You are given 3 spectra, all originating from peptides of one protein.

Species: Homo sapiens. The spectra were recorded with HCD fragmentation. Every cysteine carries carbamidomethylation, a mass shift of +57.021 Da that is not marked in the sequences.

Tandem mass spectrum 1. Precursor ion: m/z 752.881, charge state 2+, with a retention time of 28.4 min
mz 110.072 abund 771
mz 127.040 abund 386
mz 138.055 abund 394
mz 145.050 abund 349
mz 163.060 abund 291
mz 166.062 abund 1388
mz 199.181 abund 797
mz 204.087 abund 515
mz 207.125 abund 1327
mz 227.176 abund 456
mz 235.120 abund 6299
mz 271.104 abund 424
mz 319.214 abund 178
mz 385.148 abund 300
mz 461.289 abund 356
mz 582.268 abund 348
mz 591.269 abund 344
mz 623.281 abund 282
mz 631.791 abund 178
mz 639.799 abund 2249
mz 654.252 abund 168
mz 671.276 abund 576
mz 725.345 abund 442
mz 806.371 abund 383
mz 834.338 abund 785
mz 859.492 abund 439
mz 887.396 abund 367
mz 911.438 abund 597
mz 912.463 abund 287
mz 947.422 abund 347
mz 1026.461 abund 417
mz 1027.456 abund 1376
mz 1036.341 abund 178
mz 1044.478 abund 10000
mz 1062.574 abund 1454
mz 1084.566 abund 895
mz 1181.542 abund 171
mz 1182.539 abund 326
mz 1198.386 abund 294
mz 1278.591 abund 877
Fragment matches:
110.072 → H immonium
199.181 → a2
207.125 → internal PH-CO
227.176 → b2
235.120 → internal PH
271.104 → y2
385.148 → y3
461.289 → b4
582.268 → y10-H2O++
591.269 → y10++
639.799 → y11++
654.252 → y6-NH3
671.276 → y6
834.338 → y7
947.422 → y8
1026.461 → y9-H2O
1027.456 → y9-NH3
1044.478 → y9
1181.542 → y10
1278.591 → y11
Putative peptide: IIPHPLYSAQNHD, 99%

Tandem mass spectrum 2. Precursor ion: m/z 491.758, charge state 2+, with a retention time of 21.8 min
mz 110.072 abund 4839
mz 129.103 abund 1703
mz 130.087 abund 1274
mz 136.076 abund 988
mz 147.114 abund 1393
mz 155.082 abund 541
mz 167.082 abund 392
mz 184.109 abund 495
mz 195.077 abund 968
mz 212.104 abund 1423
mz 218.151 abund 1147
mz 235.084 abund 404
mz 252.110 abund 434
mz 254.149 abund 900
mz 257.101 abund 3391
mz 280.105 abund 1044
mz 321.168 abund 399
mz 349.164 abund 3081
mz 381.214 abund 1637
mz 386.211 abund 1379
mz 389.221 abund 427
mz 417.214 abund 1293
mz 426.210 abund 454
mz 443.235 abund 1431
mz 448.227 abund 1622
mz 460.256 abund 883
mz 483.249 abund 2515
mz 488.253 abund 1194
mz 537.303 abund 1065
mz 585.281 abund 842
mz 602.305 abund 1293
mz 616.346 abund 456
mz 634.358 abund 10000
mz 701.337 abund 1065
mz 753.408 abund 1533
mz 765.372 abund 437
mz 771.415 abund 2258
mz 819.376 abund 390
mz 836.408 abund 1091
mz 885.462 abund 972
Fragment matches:
110.072 → H immonium
129.103 → y1-H2O
130.087 → y1-NH3
136.076 → Y immonium
147.114 → y1
155.082 → internal PG
184.109 → a2
195.077 → b2-NH3
212.104 → b2
218.151 → y2
252.110 → internal NH
254.149 → internal PGV
321.168 → a3
349.164 → b3
381.214 → y3
386.211 → y7++
417.214 → internal PGVY
443.235 → y8++
483.249 → prec-NH3++
488.253 → internal PGVYA
537.303 → y5
585.281 → b6-NH3
602.305 → b6
634.358 → y6
765.372 → b7
771.415 → y7
819.376 → b8-NH3
836.408 → b8
885.462 → y8
Putative peptide: PNHPGVYAK, 99%

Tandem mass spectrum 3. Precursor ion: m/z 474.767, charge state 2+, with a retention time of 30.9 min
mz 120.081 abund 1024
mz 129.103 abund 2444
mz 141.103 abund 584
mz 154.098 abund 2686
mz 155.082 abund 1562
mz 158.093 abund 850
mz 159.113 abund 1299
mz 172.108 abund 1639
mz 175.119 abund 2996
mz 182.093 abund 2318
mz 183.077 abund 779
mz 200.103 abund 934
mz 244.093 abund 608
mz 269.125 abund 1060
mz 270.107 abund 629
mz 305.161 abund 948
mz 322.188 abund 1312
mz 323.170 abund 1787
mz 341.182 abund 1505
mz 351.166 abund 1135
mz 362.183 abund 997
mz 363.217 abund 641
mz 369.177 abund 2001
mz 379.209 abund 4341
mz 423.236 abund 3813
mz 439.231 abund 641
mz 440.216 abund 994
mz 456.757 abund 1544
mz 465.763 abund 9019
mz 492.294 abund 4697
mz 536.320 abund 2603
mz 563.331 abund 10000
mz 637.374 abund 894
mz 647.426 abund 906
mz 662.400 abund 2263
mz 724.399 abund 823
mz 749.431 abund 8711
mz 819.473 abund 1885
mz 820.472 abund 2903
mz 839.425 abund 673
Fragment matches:
120.081 → F immonium
158.093 → y1-NH3
172.108 → a2
175.119 → y1
182.093 → b2-H2O
183.077 → b2-NH3
200.103 → b2
269.125 → b3-H2O
270.107 → b3-NH3
305.161 → y2-NH3
322.188 → y2
362.183 → y3-NH3
369.177 → b4-NH3
379.209 → y3
439.231 → b5-H2O
440.216 → b5-NH3
465.763 → prec-H2O++
492.294 → y4
563.331 → y5
662.400 → y6
749.431 → y7
820.472 → y8
Putative peptide: QASVALGFR, 99%

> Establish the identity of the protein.
Transmembrane protease serine 5 (TMPRSS5, Q9H3S3).

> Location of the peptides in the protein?
QASVALGFR (232-240), IIPHPLYSAQNHD (294-306), PNHPGVYAK (432-440).

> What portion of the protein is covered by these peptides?
31/457 residues (7%).